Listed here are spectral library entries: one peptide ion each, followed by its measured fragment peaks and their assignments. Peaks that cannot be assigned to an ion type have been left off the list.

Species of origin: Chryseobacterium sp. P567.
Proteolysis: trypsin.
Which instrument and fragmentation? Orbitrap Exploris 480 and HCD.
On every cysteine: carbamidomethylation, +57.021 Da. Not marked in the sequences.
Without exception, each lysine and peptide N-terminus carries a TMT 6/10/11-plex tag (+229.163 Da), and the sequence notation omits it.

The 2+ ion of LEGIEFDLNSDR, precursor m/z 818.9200
BEGIN PEAKS
1) 120.08=14 = immonium F
2) 158.09=8 = y1-NH3
3) 175.12=62 = y1
4) 230.17=100 = cleaved tag
5) 315.26=22 = a1
6) 343.25=25 = b1
7) 444.30=8 = a2
8) 472.30=25 = b2
9) 474.19=5 = y4-NH3
10) 529.32=15 = b3
11) 604.30=50 = y5
12) 614.41=8 = a4
13) 642.40=13 = b4
14) 771.44=19 = b5
15) 810.41=11 = parent-NH3++
16) 866.40=7 = y7
17) 918.52=5 = b6
18) 1033.54=25 = b7
19) 1165.55=12 = y10
20) 1294.59=9 = y11
END PEAKS
Assignment confidence: 0.99

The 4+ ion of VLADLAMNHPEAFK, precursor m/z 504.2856
BEGIN PEAKS
1) 110.07=38 = immonium H
2) 120.08=11 = immonium F
3) 187.07=3 = internal AD
4) 199.11=3 = internal PE-CO
5) 201.12=6 = internal DL-CO
6) 224.11=6 = internal NH-CO
7) 227.10=4 = internal PE
8) 229.12=1 = internal DL
9) 230.17=15 = cleaved tag
10) 235.12=3 = internal HP
11) 252.11=10 = internal NH
12) 298.14=3 = internal PEA
13) 300.16=2 = internal LAD
14) 301.24=7 = a1
15) 317.13=2 = internal AMN
16) 329.24=18 = b1
17) 376.28=19 = y1
18) 383.15=11 = internal MNH
19) 410.74=8 = y5++
20) 414.33=2 = a2
21) 442.32=28 = b2
22) 454.19=6 = internal AMNH
23) 470.27=9 = y6-H2O++
24) 479.27=6 = y6++
25) 485.36=2 = a3
26) 513.36=19 = b3
27) 523.34=13 = y2
28) 536.29=5 = y7++
29) 593.30=3 = y8-NH3++
30) 594.38=17 = y3
31) 601.81=8 = y8++
32) 628.39=100 = b4
33) 628.82=3 = y9-NH3++
34) 637.33=17 = y9++
35) 705.41=1 = y4-H2O
36) 713.48=2 = a5
37) 723.42=10 = y4
38) 741.47=14 = b5
39) 812.51=3 = b6
40) 820.47=73 = y5
END PEAKS
Assignment confidence: 0.99

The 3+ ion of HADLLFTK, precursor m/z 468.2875
BEGIN PEAKS
1) 110.07=5 = immonium H
2) 120.08=61 = immonium F
3) 184.12=4 = b1++
4) 219.64=3 = b2++
5) 221.13=4 = internal FT-CO
6) 230.17=19 = cleaved tag
7) 239.17=1 = y2++
8) 249.12=2 = internal FT
9) 277.15=62 = b3++
10) 303.69=2 = y3-H2O++
11) 333.69=14 = b4++
12) 339.23=2 = a1
13) 367.23=14 = b1
14) 376.28=42 = y1
15) 390.23=2 = b5++
16) 438.27=6 = b2
17) 459.31=1 = y2-H2O
18) 477.32=67 = y2
19) 553.29=100 = b3
20) 606.38=9 = y3-H2O
21) 624.39=58 = y3
22) 638.38=7 = a4
23) 666.38=56 = b4
24) 719.46=2 = y4-H2O
25) 737.47=6 = y4
26) 751.47=5 = a5
27) 779.46=17 = b5
END PEAKS
Assignment confidence: 0.99

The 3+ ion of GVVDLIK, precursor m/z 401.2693
BEGIN PEAKS
1) 215.10=1 = internal VD
2) 230.17=14 = cleaved tag
3) 245.18=2 = y2++
4) 287.19=4 = b1
5) 358.27=7 = a2
6) 359.25=2 = y1-NH3
7) 376.28=95 = y1
8) 386.26=23 = b2
9) 457.33=3 = a3
10) 485.33=12 = b3
11) 489.36=41 = y2
12) 600.36=100 = b4
13) 602.44=3 = y3
14) 685.44=3 = a5
15) 713.44=16 = b5
16) 717.47=2 = y4
END PEAKS
Assignment confidence: 0.98